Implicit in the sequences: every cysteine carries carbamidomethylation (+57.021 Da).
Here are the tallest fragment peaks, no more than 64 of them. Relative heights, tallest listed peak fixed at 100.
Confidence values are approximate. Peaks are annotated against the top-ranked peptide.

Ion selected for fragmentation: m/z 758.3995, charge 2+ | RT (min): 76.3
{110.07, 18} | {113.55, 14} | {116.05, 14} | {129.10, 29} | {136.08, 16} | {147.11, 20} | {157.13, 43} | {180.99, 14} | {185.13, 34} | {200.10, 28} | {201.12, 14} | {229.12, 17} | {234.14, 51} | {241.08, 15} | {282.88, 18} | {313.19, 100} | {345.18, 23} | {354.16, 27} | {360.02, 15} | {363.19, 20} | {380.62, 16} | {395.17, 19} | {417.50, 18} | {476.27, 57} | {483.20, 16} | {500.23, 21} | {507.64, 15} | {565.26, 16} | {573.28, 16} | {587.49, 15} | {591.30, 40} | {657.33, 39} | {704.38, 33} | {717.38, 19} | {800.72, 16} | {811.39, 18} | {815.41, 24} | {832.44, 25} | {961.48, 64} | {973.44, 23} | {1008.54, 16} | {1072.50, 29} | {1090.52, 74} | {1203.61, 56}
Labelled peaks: 129.10 -> y1-H2O+, 147.11 -> y1+, 157.13 -> a2+, 185.13 -> b2+, 200.10 -> AQ internal, 201.12 -> LD-CO internal, 229.12 -> LD internal, 234.14 -> y2+, 313.19 -> b3+, 345.18 -> y3-H2O+, 363.19 -> y3+, 476.27 -> y4+, 500.23 -> QLEE internal, 573.28 -> y5-H2O+, 591.30 -> y5+, 657.33 -> y11-H2O++, 704.38 -> y6+, 815.41 -> y7-NH3+, 832.44 -> y7+, 961.48 -> y8+, 1072.50 -> y9-H2O+, 1090.52 -> y9+, 1203.61 -> y10+
First choice: IAQLEEQLDIESK
Estimated probability: 99%
PTMs: none | Calculated monoisotopic mass: 1514.7828 Da | Precursor mass error: +1.1 ppm | Matched intensity: 71% | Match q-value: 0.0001 | From protein: Myosin-9 (MYH9, A0A671YDP7) | Protein positions: 1844-1856 | Measured neutral mass: 1514.784 Da

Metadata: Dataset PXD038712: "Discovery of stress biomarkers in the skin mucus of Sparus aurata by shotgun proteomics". The sample was taken from Sparus aurata. Recorded for this sample: material: skin mucus; treatment: hypoxia. Proteolytic enzyme: trypsin. Mass spectrometer used: Q Exactive.